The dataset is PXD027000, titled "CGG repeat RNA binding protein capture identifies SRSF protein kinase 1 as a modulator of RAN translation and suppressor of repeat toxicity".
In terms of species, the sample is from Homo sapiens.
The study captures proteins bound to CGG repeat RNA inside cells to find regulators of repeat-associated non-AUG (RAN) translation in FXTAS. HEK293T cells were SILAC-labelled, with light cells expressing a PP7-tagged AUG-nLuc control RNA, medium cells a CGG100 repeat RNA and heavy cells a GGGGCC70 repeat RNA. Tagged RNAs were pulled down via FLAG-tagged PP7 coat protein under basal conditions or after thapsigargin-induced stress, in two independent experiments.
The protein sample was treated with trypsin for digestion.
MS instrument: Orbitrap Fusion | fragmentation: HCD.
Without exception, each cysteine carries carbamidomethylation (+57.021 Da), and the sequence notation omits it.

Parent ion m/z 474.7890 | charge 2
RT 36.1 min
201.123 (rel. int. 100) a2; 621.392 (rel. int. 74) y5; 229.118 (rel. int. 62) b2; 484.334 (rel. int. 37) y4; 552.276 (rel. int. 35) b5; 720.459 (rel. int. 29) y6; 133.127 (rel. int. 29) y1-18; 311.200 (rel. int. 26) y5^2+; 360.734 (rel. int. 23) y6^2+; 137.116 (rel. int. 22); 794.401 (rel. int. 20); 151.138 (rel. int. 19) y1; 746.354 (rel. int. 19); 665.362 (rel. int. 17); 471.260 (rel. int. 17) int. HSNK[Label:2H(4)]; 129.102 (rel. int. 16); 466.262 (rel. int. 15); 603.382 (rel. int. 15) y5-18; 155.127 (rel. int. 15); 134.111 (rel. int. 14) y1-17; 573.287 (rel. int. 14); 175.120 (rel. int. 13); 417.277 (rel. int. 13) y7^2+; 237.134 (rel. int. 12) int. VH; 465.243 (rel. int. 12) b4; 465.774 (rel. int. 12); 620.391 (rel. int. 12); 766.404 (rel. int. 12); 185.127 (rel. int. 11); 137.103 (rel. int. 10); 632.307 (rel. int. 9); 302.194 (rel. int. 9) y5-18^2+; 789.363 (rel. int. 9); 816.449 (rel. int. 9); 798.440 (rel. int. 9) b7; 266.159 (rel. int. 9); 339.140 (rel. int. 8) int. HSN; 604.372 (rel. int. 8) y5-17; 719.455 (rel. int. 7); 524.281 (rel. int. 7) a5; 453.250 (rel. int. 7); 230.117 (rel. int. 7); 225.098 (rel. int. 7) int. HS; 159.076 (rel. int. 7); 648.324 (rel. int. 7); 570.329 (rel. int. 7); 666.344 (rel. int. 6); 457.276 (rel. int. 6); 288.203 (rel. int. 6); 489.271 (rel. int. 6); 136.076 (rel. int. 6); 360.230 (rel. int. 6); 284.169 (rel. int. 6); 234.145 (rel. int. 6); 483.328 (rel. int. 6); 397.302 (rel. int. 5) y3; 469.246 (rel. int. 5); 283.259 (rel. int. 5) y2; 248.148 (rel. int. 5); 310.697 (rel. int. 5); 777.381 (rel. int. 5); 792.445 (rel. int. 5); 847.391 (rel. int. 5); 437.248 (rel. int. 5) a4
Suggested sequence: DLVHSNK[Label:2H(4)]K[Label:2H(4)]
Confidence: firm, 99%
Not ruled out: n/a
Chemical formula: C40H61[2H]8N13O13
Calculated mass: 947.5640 Da
Mass error: -0.6 ppm
Bonds covered: 7 of 7
Protein: Thyroid hormone receptor-associated protein 3 (THRAP3, Q9Y2W1)
Organism: Homo sapiens
Precursor neutral mass: 947.563 Da
Residues the ladder does not order: none